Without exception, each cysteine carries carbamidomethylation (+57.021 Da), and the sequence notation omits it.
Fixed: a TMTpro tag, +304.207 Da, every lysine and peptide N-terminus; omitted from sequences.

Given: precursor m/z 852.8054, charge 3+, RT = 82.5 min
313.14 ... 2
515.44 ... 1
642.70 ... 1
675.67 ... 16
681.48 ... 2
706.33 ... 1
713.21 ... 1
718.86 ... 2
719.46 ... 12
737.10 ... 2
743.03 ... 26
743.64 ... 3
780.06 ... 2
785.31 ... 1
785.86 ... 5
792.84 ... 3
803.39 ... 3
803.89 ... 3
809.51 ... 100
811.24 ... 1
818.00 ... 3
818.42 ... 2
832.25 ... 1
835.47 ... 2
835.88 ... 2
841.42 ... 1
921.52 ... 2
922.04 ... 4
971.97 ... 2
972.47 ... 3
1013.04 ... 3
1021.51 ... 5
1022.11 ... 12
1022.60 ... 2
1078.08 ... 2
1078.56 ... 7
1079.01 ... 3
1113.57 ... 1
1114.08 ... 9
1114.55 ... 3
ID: KTDDVAGDGTTTATVLAQAL (90%)
Molecular formula: C97[13C]14H188N24[15N]4O39 | Matched intensity: 5% | Bond coverage: 2 of 19 | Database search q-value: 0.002
Fragment ions:
313.14 ... 2 (none)
515.44 ... 1 (none)
642.70 ... 1 (none)
675.67 ... 16 (none)
681.48 ... 2 (none)
706.33 ... 1 (none)
713.21 ... 1 (none)
718.86 ... 2 (none)
719.46 ... 12 (none)
737.10 ... 2 (none)
743.03 ... 26 (none)
743.64 ... 3 (none)
780.06 ... 2 (none)
785.31 ... 1 (none)
785.86 ... 5 (none)
792.84 ... 3 (none)
803.39 ... 3 (none)
803.89 ... 3 (none)
809.51 ... 100 (none)
811.24 ... 1 (none)
818.00 ... 3 (none)
818.42 ... 2 (none)
832.25 ... 1 (none)
835.47 ... 2 (none)
835.88 ... 2 (none)
841.42 ... 1 (none)
921.52 ... 2 (none)
922.04 ... 4 (none)
971.97 ... 2 (none)
972.47 ... 3 (none)
1013.04 ... 3 (none)
1021.51 ... 5 (b15++)
1022.11 ... 12 (none)
1022.60 ... 2 (none)
1078.08 ... 2 (none)
1078.56 ... 7 (none)
1079.01 ... 3 (none)
1113.57 ... 1 (none)
1114.08 ... 9 (b17++)
1114.55 ... 3 (none)

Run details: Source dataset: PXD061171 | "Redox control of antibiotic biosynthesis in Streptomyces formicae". Origin (species): Streptomyces formicae. Digested with trypsin. Which instrument and fragmentation? Orbitrap Eclipse and CID. Low-resolution MS/MS; allow 0.5 m/z on fragment masses.